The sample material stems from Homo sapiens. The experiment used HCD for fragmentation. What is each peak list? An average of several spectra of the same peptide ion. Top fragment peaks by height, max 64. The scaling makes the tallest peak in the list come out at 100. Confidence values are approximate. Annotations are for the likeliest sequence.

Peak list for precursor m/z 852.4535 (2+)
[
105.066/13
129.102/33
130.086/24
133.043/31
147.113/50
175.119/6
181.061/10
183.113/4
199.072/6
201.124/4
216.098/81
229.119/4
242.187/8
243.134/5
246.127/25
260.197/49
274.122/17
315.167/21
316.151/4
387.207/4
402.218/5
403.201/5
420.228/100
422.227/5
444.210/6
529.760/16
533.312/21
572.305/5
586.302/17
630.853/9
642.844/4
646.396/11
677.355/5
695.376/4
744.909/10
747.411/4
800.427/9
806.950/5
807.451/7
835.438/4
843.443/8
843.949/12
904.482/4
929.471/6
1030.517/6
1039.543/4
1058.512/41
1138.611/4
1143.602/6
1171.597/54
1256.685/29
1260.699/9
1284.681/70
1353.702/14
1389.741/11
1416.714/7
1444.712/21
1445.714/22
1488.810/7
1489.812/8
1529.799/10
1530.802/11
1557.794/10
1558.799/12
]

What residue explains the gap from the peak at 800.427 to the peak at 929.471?
Here the gap is 129.044, a match for glutamate (E) with its residue mass of 129.043.

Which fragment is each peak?
y1	147.113
y2	260.197
y3	420.228
y4	533.312
y5	646.396
y7	904.482
y10	1260.699
y10^2	630.853
y11	1389.741
y11^2	695.376
y12	1488.810
y12^2	744.909
b2	216.098
b3	315.167
b4	444.210
b7	800.427
b8	929.471
b9	1058.512
b9^2	529.760
b10	1171.597
b10^2	586.302
b11	1284.681
b11^2	642.844
b12	1444.712
b13	1557.794
y1-18	129.102
y1-17	130.086
y2-18	242.187
y3-18	402.218
y3-17	403.201
b2-17	199.072
a9	1030.517
a10	1143.602
a11	1256.685
a12	1416.714
a13	1529.799
precursor-18^2	843.443
precursor-17^2	843.949
int(SL-18)	183.113
int(SL)	201.124
int(VE)	229.119
int(EL)	243.134
int(IC(+57.02)-28)	246.127
int(IC(+57.02))	274.122
int(VES)	316.151
int(LIC(+57.02))	387.207
imm C(cam)	133.043
b12 13C	1445.714
y12 13C	1489.812
a13 13C	1530.802
b13 13C	1558.799

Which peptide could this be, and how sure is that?
  SQVESLREELIC(+57.02)LK (99%)

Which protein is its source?
Keratin, type I cuticular Ha4 (KRT34, O76011), residues 178 to 191.

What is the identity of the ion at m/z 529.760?
m/z 529.760 represents b9^2, namely the first 9 residues (SQVESLREE), charge 2+.

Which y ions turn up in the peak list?
y1, y2, y3, y4, y5, y7, y10, y11 and y12.